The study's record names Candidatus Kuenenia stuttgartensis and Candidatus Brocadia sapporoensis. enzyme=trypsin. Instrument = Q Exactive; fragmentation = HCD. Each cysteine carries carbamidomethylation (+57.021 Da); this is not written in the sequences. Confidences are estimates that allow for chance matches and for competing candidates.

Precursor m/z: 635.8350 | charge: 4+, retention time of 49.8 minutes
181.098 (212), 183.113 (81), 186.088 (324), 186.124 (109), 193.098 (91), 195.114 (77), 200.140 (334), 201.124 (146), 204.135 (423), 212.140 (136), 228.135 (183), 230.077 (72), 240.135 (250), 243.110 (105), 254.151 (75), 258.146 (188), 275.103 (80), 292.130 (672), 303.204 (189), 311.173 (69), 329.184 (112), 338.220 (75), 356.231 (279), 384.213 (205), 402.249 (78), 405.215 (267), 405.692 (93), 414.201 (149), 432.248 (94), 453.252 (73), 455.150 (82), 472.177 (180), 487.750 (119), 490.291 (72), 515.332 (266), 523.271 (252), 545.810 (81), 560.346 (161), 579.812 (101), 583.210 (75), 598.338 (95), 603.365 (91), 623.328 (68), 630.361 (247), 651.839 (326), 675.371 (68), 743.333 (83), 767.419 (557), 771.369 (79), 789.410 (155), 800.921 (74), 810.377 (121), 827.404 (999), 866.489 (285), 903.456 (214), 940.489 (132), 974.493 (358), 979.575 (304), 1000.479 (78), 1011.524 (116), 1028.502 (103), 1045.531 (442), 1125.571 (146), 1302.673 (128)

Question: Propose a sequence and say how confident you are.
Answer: KVQNQNDIANIGSIAANNDKEVGK - 99%

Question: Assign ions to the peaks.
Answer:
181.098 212 ?
183.113 81 int. SI-H2O
186.088 324 int. AN
186.124 109 y2-H2O
193.098 91 ?
195.114 77 ?
200.140 334 int. VQ-CO
201.124 146 int. SI
204.135 423 y2
212.140 136 ?
228.135 183 int. VQ
230.077 72 int. ND
240.135 250 int. KE-H2O
243.110 105 int. QN
254.151 75 ?
258.146 188 int. KE
275.103 80 ?
292.130 672 ?
303.204 189 y3
311.173 69 ?
329.184 112 y6-H2O 2+
338.220 75 b3-H2O
356.231 279 b3
384.213 205 ?
402.249 78 ?
405.215 267 ?
405.692 93 b7-NH3 2+
414.201 149 b7 2+
432.248 94 y4
453.252 73 b4-NH3
455.150 82 ?
472.177 180 int. NQND
487.750 119 y9 2+
490.291 72 ?
515.332 266 ?
523.271 252 y10 2+
545.810 81 ?
560.346 161 y5
579.812 101 y11 2+
583.210 75 ?
598.338 95 b5
603.365 91 ?
623.328 68 y12 2+
630.361 247 ?
651.839 326 y13 2+
675.371 68 y6
743.333 83 ?
767.419 557 ?
771.369 79 ?
789.410 155 y7
800.921 74 y16 2+
810.377 121 b7-NH3
827.404 999 b7
866.489 285 ?
903.456 214 y8
940.489 132 b8
974.493 358 y9
979.575 304 ?
1000.479 78 ?
1011.524 116 b9
1028.502 103 y10-NH3
1045.531 442 y10
1125.571 146 b10
1302.673 128 y13

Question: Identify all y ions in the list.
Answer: y2, y3, y4, y5, y6, y7, y8, y9, y10, y11, y12, y13 and y16.

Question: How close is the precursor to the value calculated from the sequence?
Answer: Theoretical m/z 635.8320; mass error +4.7 ppm.